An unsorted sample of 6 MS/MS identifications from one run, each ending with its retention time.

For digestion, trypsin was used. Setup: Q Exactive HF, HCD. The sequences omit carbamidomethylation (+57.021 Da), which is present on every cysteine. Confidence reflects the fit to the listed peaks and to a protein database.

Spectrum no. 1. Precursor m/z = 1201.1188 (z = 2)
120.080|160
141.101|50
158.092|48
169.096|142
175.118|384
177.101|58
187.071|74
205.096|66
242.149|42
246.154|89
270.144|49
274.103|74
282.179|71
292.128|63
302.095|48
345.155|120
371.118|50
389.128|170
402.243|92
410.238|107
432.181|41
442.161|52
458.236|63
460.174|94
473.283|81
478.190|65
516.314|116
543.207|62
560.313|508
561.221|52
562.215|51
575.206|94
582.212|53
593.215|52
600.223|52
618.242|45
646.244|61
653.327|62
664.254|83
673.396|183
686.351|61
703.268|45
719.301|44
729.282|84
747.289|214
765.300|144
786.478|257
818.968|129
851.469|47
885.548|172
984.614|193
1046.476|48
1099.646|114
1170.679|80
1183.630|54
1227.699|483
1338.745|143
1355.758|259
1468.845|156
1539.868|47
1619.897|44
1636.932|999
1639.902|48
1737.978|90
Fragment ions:
175.118	y1+
246.154	y2+
402.243	y4+
473.283	y5+
560.313	y6+
673.396	y7+
786.478	y8+
885.548	y9+
984.614	y10+
1099.646	y11+
1170.679	y12+
1227.699	y13+
1355.758	y14+
1468.845	y15+
1539.868	y16+
1636.932	y17+
818.968	y17++
1737.978	y18+
205.096	b2+
292.128	b3+
478.190	b5+
593.215	b6+
664.254	b7+
765.300	b8+
1046.476	b11+
158.092	y1-NH3+
1619.897	y17-NH3+
575.206	b6-H2O+
646.244	b7-H2O+
747.289	b8-H2O+
177.101	a2+
141.101	int(PA-CO)
169.096	int(PA)
187.071	int(GE)
242.149	int(LQ)
270.144	int(ATP)
274.103	int(SGE)
282.179	int(PAL)
302.095	int(GED)
389.128	int(SGED)
410.238	int(PALQ)
120.080	imm F
Peptide call: GFSGEDATPALQGADVVLISAGVAR, very strong
Retention time: 24.2 min

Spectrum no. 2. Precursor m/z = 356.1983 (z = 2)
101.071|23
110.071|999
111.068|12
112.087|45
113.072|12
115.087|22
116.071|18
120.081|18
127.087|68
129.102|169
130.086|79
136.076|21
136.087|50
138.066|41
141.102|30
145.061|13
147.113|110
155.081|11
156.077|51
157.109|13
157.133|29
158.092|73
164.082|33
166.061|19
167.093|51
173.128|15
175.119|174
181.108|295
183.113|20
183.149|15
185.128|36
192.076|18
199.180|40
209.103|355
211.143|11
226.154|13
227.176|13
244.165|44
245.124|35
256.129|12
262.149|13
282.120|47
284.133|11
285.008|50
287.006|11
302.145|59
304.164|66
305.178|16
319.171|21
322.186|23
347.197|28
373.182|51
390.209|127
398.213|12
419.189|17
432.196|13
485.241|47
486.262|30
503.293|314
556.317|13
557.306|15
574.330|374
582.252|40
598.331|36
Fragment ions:
175.119	y1+
262.149	y2+
319.171	y3+
390.209	y4+
503.293	y5+
574.330	y6+
209.103	b2+
322.186	b3+
157.109	y1-H2O+
158.092	y1-NH3+
245.124	y2-NH3+
302.145	y3-NH3+
373.182	y4-NH3+
486.262	y5-NH3+
556.317	y6-H2O+
557.306	y6-NH3+
181.108	a2+
145.061	int(GS)
157.133	int(AL-CO)
185.128	int(AL)
110.071	imm H
112.087	imm R-NH3
Peptide call: HALAGSR, very strong
Retention time: 4.8 min

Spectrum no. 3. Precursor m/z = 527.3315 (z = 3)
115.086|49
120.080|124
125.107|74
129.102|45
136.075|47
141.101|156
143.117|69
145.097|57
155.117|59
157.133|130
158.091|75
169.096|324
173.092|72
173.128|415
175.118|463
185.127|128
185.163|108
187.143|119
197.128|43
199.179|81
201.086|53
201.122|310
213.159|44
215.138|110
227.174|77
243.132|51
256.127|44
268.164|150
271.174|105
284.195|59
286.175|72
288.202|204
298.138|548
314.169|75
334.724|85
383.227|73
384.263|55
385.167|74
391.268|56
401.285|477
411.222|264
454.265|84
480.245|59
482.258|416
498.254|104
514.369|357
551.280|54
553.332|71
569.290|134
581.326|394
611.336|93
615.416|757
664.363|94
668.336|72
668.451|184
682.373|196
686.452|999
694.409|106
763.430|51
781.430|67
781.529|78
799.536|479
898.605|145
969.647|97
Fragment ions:
175.118	y1+
288.202	y2+
401.285	y3+
514.369	y4+
615.416	y5+
686.452	y6+
799.536	y7+
898.605	y8+
969.647	y9+
201.122	b2+
498.254	b5+
611.336	b6+
682.373	b7+
158.091	y1-NH3+
271.174	y2-NH3+
384.263	y3-NH3+
334.724	y6-H2O++
781.529	y7-H2O+
391.268	y7-H2O++
480.245	b5-H2O+
664.363	b7-H2O+
763.430	b8-H2O+
173.128	a2+
141.101	int(PA-CO)
145.097	int(AT-CO)
157.133	int(LA-CO)
169.096	int(PA)
173.092	int(AT)
185.127	int(LA)
185.163	int(VI-CO)
187.143	int(TL-CO)
197.128	int(TL-H2O)
199.179	int(LL-CO)
201.086	int(AE)
213.159	int(VI)
215.138	int(TL)
227.174	int(LL)
243.132	int(EL)
256.127	int(SPA)
268.164	int(IAT-H2O)
284.195	int(LAV)
286.175	int(IAT)
298.138	int(PAE)
314.169	int(AEL)
385.167	int(SPAE)
411.222	int(PAEL)
482.258	int(PAELA)
581.326	int(PAELAV)
Peptide call: LSPAELAVIATLLLR, very strong
Retention time: 29.7 min

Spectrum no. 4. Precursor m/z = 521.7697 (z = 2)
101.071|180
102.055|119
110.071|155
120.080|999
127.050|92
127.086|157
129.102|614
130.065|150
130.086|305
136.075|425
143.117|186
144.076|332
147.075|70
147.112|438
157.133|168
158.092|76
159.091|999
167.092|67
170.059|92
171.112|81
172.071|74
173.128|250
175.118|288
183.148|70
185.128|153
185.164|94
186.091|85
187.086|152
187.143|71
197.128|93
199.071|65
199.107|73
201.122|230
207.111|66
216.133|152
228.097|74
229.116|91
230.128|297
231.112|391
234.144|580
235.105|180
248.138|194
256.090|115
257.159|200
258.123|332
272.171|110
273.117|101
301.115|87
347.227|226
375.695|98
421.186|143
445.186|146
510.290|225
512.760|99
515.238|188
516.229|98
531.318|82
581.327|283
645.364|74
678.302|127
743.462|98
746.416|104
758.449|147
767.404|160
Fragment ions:
147.112	y1+
234.144	y2+
347.227	y3+
510.290	y4+
581.327	y5+
767.404	y6+
129.102	y1-H2O+
130.086	y1-NH3+
216.133	y2-H2O+
375.695	y6-NH3++
258.123	b2-H2O+
445.186	b3-NH3+
515.238	b4-H2O+
678.302	b5-H2O+
101.071	a1+
248.138	a2+
512.760	prec-H2O++
173.128	int(LS-CO)
201.122	int(LS)
207.111	int(AY-CO)
235.105	int(AY)
421.186	int(WAY)
120.080	imm F
136.075	imm Y
159.091	imm W
Peptide call: QFWAYLSK, very strong
Retention time: 20.1 min

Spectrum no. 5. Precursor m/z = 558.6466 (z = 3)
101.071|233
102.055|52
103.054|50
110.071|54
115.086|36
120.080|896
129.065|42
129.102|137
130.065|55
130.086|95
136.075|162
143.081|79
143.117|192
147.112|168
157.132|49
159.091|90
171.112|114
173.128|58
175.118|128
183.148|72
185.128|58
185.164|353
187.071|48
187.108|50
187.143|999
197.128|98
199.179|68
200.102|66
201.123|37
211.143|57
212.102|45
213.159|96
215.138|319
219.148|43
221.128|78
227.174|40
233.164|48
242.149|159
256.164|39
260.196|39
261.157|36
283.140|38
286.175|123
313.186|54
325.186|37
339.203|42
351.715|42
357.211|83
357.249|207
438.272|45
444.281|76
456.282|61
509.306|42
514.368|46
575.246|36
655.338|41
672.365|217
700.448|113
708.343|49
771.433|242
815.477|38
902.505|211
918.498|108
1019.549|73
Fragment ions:
147.112	y1+
260.196	y2+
357.249	y3+
444.281	y4+
672.365	y6+
771.433	y7+
918.498	y8+
1019.549	y9+
215.138	b2+
286.175	b3+
357.211	b4+
456.282	b5+
129.102	y1-H2O+
130.086	y1-NH3+
655.338	y6-NH3+
197.128	b2-H2O+
339.203	b4-H2O+
438.272	b5-H2O+
509.306	b6-H2O+
187.143	a2+
115.086	int(AA-CO)
143.081	int(AA)
143.117	int(AV-CO)
157.132	int(LA-CO)
171.112	int(AV)
183.148	int(PL-CO)
185.128	int(LA)
200.102	int(AQ)
211.143	int(PL)
242.149	int(AAV)
256.164	int(LAA)
313.186	int(AAVA)
101.071	imm Q
120.080	imm F
Peptide call: TLAAVAQTFVNNSPLK, very strong
Likely also present: LVSDWLLIR, 2+, precursor 557.84. Ions: y1+ 175.118, b2+ 213.159, y4+ 514.368, y5+ 700.448, y6+ 815.477, y7+ 902.505
Retention time: 23.6 min

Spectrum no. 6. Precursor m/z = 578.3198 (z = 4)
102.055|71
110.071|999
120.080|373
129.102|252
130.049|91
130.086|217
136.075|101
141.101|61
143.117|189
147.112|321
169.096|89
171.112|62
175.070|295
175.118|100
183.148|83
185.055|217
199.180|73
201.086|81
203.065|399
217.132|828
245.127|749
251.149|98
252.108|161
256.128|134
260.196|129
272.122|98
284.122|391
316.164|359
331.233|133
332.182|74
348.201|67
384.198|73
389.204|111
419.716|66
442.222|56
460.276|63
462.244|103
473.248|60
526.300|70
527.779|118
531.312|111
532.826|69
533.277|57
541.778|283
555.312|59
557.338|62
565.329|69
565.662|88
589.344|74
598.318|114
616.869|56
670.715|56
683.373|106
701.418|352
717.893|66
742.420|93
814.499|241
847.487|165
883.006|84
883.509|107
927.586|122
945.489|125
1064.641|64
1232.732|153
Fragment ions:
147.112	y1+
260.196	y2+
331.233	y3+
460.276	y4+
531.312	y5+
701.418	y7+
814.499	y8+
927.586	y9+
1064.641	y10+
532.826	y10++
1232.732	y12+
616.869	y12++
742.420	y14++
847.487	y16++
565.329	y16+++
883.006	y17++
203.065	b2+
129.102	y1-H2O+
130.086	y1-NH3+
185.055	b2-H2O+
284.122	b3-H2O+
175.070	a2+
141.101	int(AP-CO)
143.117	int(IG-CO)
169.096	int(AP)
171.112	int(IG)
201.086	int(AE)
217.132	int(PF-CO)
245.127	int(PF)
251.149	int(LH)
252.108	int(HN)
272.122	int(AEA)
316.164	int(PFA)
348.201	int(PLH)
462.244	int(PLHN)
526.300	int(PFAPL)
589.344	int(PAHLIG)
102.055	imm E
110.071	imm H
120.080	imm F
565.662	y16+++ 13C
883.509	y17++ 13C
Peptide call: DSVPFAPLHNPAHLIGIAEALK, very strong
Retention time: 22.7 min